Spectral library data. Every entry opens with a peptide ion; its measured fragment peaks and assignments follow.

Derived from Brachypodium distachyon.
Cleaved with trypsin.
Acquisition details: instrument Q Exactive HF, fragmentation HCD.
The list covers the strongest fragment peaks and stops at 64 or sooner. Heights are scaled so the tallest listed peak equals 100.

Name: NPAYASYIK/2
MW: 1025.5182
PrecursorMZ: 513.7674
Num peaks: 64
110.071 37
112.087 5
116.071 7
119.049 6
120.081 7
129.102 32 y1-H2O+
130.086 9 y1-NH3+
136.076 100 Y immonium
143.118 8
147.112 16 y1+
155.094 7
158.093 14
169.097 8
171.113 24
173.129 10
175.119 52
175.134 5
183.149 24
185.165 14
186.124 5
195.077 9 b2-NH3+
199.107 7
203.121 13
211.145 9
212.103 16 b2+
213.160 8
215.945 32
235.144 7
249.087 6
249.159 35
260.198 6 y2+
266.113 6 b3-NH3+
271.176 8
277.155 10
288.203 73
298.098 7
301.130 9
302.626 7
302.665 6
306.145 5 int AYA
342.144 15
361.184 6
372.168 5
442.277 15
485.329 6
497.238 6
510.294 10 y4+
542.305 9
572.285 5
581.326 8 y5+
603.308 7
634.329 33
643.319 11
700.272 9
714.357 34
742.384 7
744.393 12 y6+
788.418 7
794.354 21
813.360 9
815.415 6 y7+
827.436 10
887.497 6
931.421 10
Chance of being right: 99%

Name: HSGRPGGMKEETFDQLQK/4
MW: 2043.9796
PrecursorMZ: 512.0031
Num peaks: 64
110.072 97 H immonium
110.080 6
120.081 39 F immonium
129.102 76 y1-H2O+
130.087 25 y1-NH3+
136.076 21
138.067 7
143.118 16
145.097 5
147.113 32 y1+
158.093 12
171.113 8
175.119 55
185.165 8
195.089 6
195.112 5
199.182 9
215.128 23
215.160 11
215.305 6
215.326 9
215.345 10
215.364 7
221.129 10
223.156 36
225.099 10 b2+
227.175 9
240.134 10
242.150 8
244.094 10
244.166 11
251.150 100
251.179 6
257.161 11 y2-H2O+
258.144 19 y2-NH3+
262.139 10
271.177 21
275.172 8 y2+
302.159 6
302.636 12
366.178 8
375.226 16
384.190 14
388.253 6 y3+
390.683 9 b8++
399.198 6
426.721 7
466.277 11
494.272 15
509.247 7
510.249 9 b10-H2O++
516.317 5 y4+
583.769 8 b11++
631.341 21 y5+
660.319 6
683.362 6
765.377 6
765.846 5
778.412 16 y6+
779.402 5
796.404 7
840.443 5
852.438 7
879.450 6 y7+
Chance of being right: 99%

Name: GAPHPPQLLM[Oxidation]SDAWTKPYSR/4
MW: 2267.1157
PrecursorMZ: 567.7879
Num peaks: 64
110.072 13 H immonium
120.081 57
129.066 19 b2+
129.102 58
130.065 6
136.076 28 Y immonium
143.118 9
147.112 11
159.076 9
159.091 19 W immonium
166.062 13
171.113 11
174.128 7
175.120 24 y1+
180.101 7
187.144 8
201.122 9
207.110 7
214.658 40
226.118 7 b3+
235.120 34
242.186 7
249.123 23
277.118 66
283.143 13
288.120 17
302.657 17
305.114 7
311.137 7
323.173 15 int PPQ
337.191 32
365.185 14
368.160 6
380.195 16
422.204 9
432.255 16
436.255 8 int PPQL
452.180 21
502.279 20
503.281 100
522.267 60 y4+
545.340 7
551.250 11
557.285 13 b6+
606.300 7
647.317 6 y11-CH4SO++
647.815 7 y11-CH4SO++ M+1
650.366 14 y5+
670.366 8 int PHPPQL
677.355 11
679.309 15 y11++
685.339 26 b7+
735.419 15
747.437 8
751.410 28 y6+
752.403 11
759.382 53
798.427 29 b8+
799.415 11
858.445 12
894.500 10
937.492 13 y7+
953.479 8 y16++
1008.521 7 y8+
Chance of being right: 99%

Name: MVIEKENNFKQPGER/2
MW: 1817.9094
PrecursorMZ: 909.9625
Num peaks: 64
129.102 23
158.100 3
175.119 23 y1+
203.121 34 a2+
215.837 13
231.116 55 b2+
240.134 17 int EK-H2O
243.134 11 int IE
258.145 5 int EK
302.656 5
342.204 3 int VIE
344.199 16 b3+
360.160 3
361.182 5 y3+
369.174 2
371.228 4 int IEK
441.206 6 y4-NH3+
445.249 4 a4+
458.236 100 y4+
473.241 9 b4+
568.286 4 y5-H2O+
569.268 7 y5-NH3+
586.295 24 y5+
652.326 3
665.329 3 y11-NH3++
673.844 14 y11++
712.367 5 b6-H2O+
714.391 14 y6+
729.358 3 y12-H2O++
729.851 3 y12-NH3++
730.379 12 b6+
738.361 10 y12++
782.448 4
786.386 3 y13-NH3++
794.910 15 y13++
844.424 6 b7+
845.416 3
846.426 17
861.459 12 y7+
889.456 2
892.440 4
893.450 5
900.952 5 precursor-H2O++
901.451 16 precursor-NH3++
958.476 3 b8+
975.500 11 y8+
1072.509 4 y9-NH3+
1089.544 27 y9+
1105.528 4 b9+
1200.578 3 y10-H2O+
1201.550 5 y10-NH3+
1218.584 33 y10+
1233.622 6 b10+
1329.637 3
1343.677 8 b11-H2O+
1344.677 9 b11-NH3+
1345.656 4
1346.683 18 y11+
1361.688 11 b11+
1363.714 3
1458.698 3 y12-NH3+
1475.731 12 y12+
1588.793 6 y13+
1644.766 2
Chance of being right: 99%